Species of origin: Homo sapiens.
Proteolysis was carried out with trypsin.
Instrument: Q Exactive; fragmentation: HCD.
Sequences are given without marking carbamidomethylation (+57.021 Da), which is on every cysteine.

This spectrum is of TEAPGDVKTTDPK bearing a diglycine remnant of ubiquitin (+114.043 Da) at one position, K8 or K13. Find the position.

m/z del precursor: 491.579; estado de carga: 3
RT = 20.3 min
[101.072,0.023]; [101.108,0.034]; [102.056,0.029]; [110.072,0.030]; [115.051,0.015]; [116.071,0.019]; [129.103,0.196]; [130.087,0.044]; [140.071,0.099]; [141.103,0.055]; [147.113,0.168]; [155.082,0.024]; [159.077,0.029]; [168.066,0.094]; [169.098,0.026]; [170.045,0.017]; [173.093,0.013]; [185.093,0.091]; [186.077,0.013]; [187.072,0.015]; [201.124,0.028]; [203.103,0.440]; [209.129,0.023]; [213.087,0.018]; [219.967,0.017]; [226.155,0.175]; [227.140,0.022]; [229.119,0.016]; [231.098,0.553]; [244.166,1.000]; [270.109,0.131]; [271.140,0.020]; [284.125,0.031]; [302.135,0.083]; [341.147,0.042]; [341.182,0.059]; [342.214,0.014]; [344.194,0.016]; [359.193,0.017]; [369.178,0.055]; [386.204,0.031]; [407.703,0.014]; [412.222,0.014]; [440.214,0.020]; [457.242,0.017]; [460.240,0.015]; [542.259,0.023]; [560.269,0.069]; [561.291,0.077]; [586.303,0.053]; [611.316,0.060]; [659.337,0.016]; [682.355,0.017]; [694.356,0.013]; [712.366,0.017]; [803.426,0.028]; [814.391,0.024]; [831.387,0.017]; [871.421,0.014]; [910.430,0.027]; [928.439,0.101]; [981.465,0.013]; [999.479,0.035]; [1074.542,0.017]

With the modification on K8 there is a fit to y1 at 147.113, y2 at 244.166 and y5 at 561.291; with it on K13 there is not. The modified site is K8, giving TEAPGDVK[GG]TTDPK.

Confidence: 99%
Ions assigned: y2 = 244.166; b2 = 231.098; a2 = 203.103; y1-H2O = 129.103; y2-H2O = 226.155; y1 = 147.113; PGD internal = 270.109; b3 = 302.135; y5 = 561.291; K[GG]TTD internal = 560.269; PGDVK[GG] internal = 611.316; y3-H2O = 341.182; PGDV internal = 369.178; AP-CO internal = 141.103; y10^2 = 586.303; y1-NH3 = 130.087; APGD internal = 341.147; immonium K = 101.108; b3-H2O = 284.125; immonium E = 102.056; y6 = 803.426; AP internal = 169.098; PG internal = 155.082; y2-NH3 = 227.140; b2-H2O = 213.087; y9 = 1074.542; PGDVK[GG]T internal = 712.366; y3 = 359.193; DVK[GG] internal = 457.242; K[GG]T internal = 344.194; y4 = 460.240; VK[GG] internal = 342.214